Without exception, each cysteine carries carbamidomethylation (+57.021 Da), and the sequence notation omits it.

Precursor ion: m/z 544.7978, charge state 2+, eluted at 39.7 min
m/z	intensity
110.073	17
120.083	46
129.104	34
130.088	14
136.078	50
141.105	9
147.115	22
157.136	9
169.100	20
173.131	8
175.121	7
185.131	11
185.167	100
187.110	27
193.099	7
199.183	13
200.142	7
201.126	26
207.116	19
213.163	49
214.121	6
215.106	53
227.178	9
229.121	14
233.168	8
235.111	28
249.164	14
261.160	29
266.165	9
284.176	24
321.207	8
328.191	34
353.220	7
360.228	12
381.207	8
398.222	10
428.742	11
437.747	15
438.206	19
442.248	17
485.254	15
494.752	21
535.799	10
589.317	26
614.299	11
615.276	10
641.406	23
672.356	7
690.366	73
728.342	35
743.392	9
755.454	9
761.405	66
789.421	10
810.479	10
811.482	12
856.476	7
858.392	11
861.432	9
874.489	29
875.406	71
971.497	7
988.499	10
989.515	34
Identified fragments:
110.073,imm. H
120.083,imm. F
129.104,y1-H2O
130.088,y1-NH3
147.115,y1
157.136,int(LA-CO)
185.131,int(LA)
187.110,a2
201.126,int(DL-CO)
207.116,int(FS-CO)
215.106,b2
229.121,int(DL)
235.111,int(FS)
266.165,y2-H2O
284.176,y2
328.191,b3
381.207,y7(2+)
428.742,y8-H2O(2+)
437.747,y8(2+)
442.248,y4
589.317,y5
672.356,y6-H2O
690.366,y6
743.392,y7-H2O
761.405,y7
856.476,y8-H2O
874.489,y8
989.515,y9
Proposed peptide: VDLATFSAHK (0.99)
Modifications: none
Elemental formula: C49H77N13O15
Theoretical neutral mass: 1087.5662 Da
Precursor error: +13.6 ppm
Share of listed intensity explained: 51%
Bond coverage: 8 of 9
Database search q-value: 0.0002
Protein: Cysteine desulfurase family protein (RAK27_16265, A0AAW9JX89)
Protein positions: 193-202
Species: Carnobacterium maltaromaticum

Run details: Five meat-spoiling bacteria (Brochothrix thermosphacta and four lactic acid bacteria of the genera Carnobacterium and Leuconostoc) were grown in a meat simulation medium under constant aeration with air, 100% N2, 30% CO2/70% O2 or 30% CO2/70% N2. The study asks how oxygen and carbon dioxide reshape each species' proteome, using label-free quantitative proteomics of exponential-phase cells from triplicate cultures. Sample details: material: bacterial cells; medium: meat simulation medium; time: exponential growth phase. Digest: trypsin. Data were collected with HCD fragmentation on Q Exactive HF-X.